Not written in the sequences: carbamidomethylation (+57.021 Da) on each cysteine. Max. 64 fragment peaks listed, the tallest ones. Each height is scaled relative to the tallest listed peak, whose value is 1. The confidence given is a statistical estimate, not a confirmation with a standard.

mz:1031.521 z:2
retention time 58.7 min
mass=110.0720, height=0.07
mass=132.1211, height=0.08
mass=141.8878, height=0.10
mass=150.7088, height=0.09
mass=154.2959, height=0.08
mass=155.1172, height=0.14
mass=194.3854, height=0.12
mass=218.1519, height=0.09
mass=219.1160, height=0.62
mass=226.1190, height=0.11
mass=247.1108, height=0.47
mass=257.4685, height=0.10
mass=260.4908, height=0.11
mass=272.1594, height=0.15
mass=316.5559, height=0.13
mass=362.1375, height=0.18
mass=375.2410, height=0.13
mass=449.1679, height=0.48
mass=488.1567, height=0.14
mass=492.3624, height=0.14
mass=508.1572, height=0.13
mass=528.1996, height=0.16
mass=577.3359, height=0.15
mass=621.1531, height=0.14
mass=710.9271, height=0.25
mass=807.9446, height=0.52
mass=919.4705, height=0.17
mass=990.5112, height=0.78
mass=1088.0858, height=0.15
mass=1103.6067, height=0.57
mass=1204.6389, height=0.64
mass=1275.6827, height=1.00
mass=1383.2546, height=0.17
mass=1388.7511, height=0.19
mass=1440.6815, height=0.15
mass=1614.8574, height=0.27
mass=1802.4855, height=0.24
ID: M(ox)VDSPQLATLADEVSASLAK (99%)
PTMs: oxidation on M1; Elemental formula: C87H148N22O33S; Theoretical neutral mass: 2061.0300 Da; Cleavages seen: 10 of 19; Source protein: Microtubule-associated protein tau (MAPT, P10636); Location: 736-755; Protein's organism: Homo sapiens; Order taken from the database: M1-V2, P5-Q6, D12-L18, A19-K20
Annotation:
218.15: y2
919.47: y9
990.51: y10
1103.61: y11
1204.64: y12
1275.68: y13
1388.75: y14
247.11: b2
362.14: b3
449.17: b4
219.12: a2
226.12: int(PQ)
272.16: int(ASL)

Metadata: Species sampled: Homo sapiens. Method used for fragmentation: HCD.